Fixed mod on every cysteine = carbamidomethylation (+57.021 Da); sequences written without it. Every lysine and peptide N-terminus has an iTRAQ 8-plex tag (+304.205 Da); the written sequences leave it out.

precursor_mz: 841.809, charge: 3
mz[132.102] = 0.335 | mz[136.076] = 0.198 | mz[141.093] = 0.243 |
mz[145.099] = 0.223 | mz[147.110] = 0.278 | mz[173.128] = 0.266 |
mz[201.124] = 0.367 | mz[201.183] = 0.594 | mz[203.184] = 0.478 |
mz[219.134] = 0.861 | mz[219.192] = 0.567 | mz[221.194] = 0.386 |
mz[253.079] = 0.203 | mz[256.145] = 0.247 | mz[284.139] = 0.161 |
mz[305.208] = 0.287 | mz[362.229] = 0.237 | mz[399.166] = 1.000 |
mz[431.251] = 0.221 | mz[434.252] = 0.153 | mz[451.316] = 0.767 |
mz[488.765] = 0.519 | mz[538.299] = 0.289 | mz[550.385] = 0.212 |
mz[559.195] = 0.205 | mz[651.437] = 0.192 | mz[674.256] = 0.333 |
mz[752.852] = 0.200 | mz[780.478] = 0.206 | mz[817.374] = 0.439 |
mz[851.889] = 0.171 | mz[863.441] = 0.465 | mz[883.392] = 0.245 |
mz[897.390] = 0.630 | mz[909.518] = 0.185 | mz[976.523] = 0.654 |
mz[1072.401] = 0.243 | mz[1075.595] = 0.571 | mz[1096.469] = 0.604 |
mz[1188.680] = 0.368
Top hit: EVESNLVLIANQEETVK
Conf.: 99%
PTMs: only the fixed ones
Elemental formula: C96[13C]14H187N27[15N]2O37
Calculated mass: 2522.4053 Da
Neutral mass: 2522.405 Da
Matched peaks: 451.316: y1 +K; 550.385: y2 +V; 651.437: y3 +T; 780.478: y4 +E; 909.518: y5 +E; 434.252: b1 +E; 863.441: b5; 976.523: b6 +L; 1075.595: b7 +V; 1188.680: b8 +L

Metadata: The origin of the sample is Penaeus vannamei. Recorded for this sample: material: hepatopancreas; treatment: white spot syndrome virus infection; time: 12 h post infection. Digestion: trypsin. Data were collected on Q Exactive HF.